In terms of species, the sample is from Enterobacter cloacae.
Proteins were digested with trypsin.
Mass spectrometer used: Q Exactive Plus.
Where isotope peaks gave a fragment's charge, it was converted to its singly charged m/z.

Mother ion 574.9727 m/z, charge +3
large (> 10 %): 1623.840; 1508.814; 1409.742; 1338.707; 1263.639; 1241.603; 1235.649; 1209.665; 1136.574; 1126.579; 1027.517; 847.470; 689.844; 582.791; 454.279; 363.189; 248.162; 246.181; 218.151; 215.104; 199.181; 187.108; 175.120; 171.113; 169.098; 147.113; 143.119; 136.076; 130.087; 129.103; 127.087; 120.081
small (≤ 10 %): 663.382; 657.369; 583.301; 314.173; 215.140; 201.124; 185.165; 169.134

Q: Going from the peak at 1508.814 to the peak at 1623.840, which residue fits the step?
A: The spacing of 115.026 matches aspartate (D), whose residue mass is 115.027.

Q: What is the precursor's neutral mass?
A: Computed: 1721.896 Da. Method: (m/z − 1.00728) × 3.

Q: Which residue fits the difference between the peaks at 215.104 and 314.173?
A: The two peaks differ by 99.069; this matches valine (V), residue mass 99.068.

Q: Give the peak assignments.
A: 147.11 [y1 +K], 246.18 [y2 +V], 454.28 [y4 +AH], 1209.67 [y10], 1338.71 [y11 +E], 1409.74 [y12 +A], 1508.81 [y13 +V], 1623.84 [y14 +D], 215.10 [b2 +VD], 314.17 [b3 +V], 1027.52 [b9], 129.10 [y1-H2O], 130.09 [y1-NH3], 187.11 [a2], 143.12 [internal-VA-CO], 171.11 [internal-VA]

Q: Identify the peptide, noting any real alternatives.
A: VDVAEELDRLEAHVK
Posterior probability: 99%

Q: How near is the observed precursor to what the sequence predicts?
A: Against the calculated m/z of 574.9722, the error is +0.8 ppm.

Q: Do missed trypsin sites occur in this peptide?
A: 1 in total, after R9.

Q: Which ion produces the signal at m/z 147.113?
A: m/z 147.113: y1, the last residue (K), charge 1+.

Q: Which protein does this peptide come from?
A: YicC family protein (DA103_00630, A0A2T4Y6E4), residues 212 to 226; it is shared, with other genes numbering 5.